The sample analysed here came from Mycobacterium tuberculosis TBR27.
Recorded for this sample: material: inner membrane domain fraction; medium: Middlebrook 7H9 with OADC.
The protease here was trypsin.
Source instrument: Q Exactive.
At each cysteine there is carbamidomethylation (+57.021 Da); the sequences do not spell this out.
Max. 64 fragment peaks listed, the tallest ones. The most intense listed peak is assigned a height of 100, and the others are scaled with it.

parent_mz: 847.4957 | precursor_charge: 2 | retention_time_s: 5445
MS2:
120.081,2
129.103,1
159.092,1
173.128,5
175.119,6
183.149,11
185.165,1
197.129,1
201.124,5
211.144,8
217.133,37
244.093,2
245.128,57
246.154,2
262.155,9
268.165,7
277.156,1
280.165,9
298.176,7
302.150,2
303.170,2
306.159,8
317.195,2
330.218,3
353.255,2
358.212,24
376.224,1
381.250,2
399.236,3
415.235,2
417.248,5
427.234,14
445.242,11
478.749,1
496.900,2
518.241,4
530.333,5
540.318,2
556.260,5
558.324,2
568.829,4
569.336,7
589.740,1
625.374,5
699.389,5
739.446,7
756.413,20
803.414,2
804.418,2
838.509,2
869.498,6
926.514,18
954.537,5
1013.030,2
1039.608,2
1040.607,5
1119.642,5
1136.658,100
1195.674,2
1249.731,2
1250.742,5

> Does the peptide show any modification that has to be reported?
No modifications to list.

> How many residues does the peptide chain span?
The peptide is 16 residues long.

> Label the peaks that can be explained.
175.119 y1, 246.154 y2, 317.195 y3, 699.389 y6, 756.413 y7, 869.498 y8, 926.514 y9, 1039.608 y10, 1136.658 y11, 568.829 y11++, 1249.731 y12, 625.374 y12++, 201.124 b2, 298.176 b3, 445.242 b4, 558.324 b5, 399.236 y4-NH3, 1119.642 y11-NH3, 280.165 b3-H2O, 427.234 b4-H2O, 540.318 b5-H2O, 173.128 a2, 417.248 a4, 530.333 a5, 183.149 internal-LP-CO, 211.144 internal-LP, 217.133 internal-PF-CO, 245.128 internal-PF, 268.165 internal-PIG, 358.212 internal-LPF, 381.250 internal-LPIG, 120.081 F immonium, 159.092 W immonium

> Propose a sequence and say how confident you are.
{"SLPFLPIGIGPWVAAR": "99%"}

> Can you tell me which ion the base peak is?
m/z 1136.658 represents y11, namely the last 11 residues (PIGIGPWVAAR), charge 1+.

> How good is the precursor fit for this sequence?
Taking 847.4931 as the calculated m/z, the error equals +3.1 ppm.

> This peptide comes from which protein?
Esterase of the alpha-beta hydrolase superfamily (A4S10_03224, A0A0E8NSG4), residues 345 to 360 (not unique: other genes encoding it, 3).

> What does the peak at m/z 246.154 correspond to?
m/z 246.154 is labelled y2, which refers to the last 2 residues (AR), charge 1+.